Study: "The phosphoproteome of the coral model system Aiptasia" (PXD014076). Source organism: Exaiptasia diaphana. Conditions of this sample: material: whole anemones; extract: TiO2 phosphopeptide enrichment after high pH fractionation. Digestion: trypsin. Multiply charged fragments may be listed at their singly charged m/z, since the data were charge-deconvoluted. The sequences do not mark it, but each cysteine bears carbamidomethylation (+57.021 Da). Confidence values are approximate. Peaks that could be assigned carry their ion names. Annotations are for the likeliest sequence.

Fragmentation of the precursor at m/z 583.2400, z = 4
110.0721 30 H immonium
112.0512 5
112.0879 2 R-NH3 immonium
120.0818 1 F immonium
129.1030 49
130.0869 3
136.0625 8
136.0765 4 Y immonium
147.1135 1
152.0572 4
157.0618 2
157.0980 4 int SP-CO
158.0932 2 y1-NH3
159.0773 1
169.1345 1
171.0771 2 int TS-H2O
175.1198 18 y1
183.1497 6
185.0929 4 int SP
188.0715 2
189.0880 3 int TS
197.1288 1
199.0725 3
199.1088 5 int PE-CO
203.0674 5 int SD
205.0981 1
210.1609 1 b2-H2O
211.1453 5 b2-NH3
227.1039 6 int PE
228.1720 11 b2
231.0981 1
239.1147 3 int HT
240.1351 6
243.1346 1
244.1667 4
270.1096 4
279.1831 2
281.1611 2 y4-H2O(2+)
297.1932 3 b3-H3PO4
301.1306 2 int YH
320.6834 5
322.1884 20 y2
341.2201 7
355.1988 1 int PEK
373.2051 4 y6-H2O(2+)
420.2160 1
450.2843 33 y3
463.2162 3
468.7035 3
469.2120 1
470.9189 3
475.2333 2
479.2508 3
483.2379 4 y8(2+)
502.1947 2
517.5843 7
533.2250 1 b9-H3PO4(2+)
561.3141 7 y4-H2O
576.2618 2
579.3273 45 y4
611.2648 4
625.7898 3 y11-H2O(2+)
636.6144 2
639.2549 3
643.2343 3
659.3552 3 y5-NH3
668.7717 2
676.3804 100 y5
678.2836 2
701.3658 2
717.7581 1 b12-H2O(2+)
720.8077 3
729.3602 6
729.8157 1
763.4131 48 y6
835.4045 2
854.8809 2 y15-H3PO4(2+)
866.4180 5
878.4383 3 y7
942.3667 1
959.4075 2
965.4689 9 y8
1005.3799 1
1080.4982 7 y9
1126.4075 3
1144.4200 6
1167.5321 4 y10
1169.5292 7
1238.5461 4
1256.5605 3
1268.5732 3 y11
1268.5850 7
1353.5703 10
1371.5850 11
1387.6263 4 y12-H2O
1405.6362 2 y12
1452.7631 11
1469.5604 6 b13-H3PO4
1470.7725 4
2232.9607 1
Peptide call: KVS(+79.97)EAS(+79.97)YHTSDSDSPEKFR (moderate); or KVS(+79.97)EASYHT(+79.97)SDSDSPEKFR (very weak); or KVS(+79.97)EASY(+79.97)HTSDSDSPEKFR (very weak)
Precursor neutral mass: 2328.931 Da